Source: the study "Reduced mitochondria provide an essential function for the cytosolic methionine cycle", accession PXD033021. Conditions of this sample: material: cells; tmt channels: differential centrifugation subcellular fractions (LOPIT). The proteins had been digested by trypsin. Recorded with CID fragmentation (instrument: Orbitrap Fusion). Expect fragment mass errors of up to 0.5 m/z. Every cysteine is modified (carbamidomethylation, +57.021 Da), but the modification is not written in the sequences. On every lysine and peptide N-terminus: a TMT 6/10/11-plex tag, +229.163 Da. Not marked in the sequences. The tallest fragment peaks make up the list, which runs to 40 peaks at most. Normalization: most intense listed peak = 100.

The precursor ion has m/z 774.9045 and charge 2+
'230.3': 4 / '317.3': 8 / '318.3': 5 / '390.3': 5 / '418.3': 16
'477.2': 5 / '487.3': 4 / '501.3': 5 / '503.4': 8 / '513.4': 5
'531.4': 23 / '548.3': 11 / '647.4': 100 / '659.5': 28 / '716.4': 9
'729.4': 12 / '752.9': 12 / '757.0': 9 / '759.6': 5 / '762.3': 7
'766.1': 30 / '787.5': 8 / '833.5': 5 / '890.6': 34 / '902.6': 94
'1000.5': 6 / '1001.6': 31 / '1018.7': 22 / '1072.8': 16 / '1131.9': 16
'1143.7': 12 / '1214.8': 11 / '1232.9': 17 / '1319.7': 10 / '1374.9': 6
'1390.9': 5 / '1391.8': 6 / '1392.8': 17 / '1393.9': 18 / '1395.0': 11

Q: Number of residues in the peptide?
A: It contains 13 residues.

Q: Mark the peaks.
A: b1+ (317.3), a2+ (390.3), b2+ (418.3), y4+ (477.2), a3+ (503.4), b3-H2O+ (513.4), b3+ (531.4), y5+ (548.3), y6+ (647.4), b4+ (659.5), b5+ (716.4), a6+ (759.6), y7+ (762.3), prec-H2O++ (766.1), b6+ (787.5), y8+ (833.5), y9+ (890.6), b7+ (902.6), y10-H2O+ (1000.5), b8+ (1001.6), y10+ (1018.7), b9+ (1072.8), y11+ (1131.9), b10+ (1143.7), b11+ (1214.8), y12+ (1232.9), b12+ (1374.9)

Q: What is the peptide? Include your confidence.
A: STIQGADVAAACR (confidence 99%)